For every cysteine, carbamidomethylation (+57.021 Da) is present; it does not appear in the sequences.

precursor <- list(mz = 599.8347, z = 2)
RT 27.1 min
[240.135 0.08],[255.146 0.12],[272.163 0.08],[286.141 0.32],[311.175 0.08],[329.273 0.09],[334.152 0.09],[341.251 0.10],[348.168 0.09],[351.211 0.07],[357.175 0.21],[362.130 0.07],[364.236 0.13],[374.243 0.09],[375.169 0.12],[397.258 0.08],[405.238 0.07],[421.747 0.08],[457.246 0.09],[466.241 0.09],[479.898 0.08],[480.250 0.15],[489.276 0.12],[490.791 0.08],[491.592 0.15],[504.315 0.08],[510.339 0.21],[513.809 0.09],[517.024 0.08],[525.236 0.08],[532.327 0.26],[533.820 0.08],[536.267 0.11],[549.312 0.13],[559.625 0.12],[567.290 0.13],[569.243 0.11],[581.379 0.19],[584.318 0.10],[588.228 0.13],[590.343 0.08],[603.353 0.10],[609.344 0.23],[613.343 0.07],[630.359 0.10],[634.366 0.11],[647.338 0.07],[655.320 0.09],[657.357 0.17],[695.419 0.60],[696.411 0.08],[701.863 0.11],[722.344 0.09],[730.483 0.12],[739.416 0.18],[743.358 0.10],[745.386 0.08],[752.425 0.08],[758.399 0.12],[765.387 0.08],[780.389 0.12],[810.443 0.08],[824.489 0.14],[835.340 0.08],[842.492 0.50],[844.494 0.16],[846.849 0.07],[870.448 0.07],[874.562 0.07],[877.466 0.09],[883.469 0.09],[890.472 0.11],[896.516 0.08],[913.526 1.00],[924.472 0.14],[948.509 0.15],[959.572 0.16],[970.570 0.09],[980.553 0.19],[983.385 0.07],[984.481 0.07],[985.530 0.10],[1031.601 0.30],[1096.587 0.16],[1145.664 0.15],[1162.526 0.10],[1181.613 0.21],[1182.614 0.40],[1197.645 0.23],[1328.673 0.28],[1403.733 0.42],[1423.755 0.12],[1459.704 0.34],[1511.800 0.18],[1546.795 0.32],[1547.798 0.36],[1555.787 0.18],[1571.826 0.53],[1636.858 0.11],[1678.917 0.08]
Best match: DGLAFNALIHK
Probability correct: 0.99
Modifications: none
Chemical formula: C55H87N15O15
Precursor error: +3.5 ppm
Bond coverage: 7 of 10
Protein match: Spectrin beta chain, erythrocytic (SPTB, P11277)
Organism: Homo sapiens
Measured neutral mass: 1197.655 Da
Order not fixed by the main ion series: D1-G2, I9-K11
Assignments: 286.141 (b3); 357.175 (b4); 364.236 (internal-LIH); 397.258 (y3); 421.747 (y7^2+); 510.339 (y4); 513.809 (y9^2+); 581.379 (y5); 695.419 (y6); 842.492 (y7); 913.526 (y8)

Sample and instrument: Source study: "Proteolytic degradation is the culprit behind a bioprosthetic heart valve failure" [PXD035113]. Sample origin: Homo sapiens. Protease: trypsin. The data come from maXis.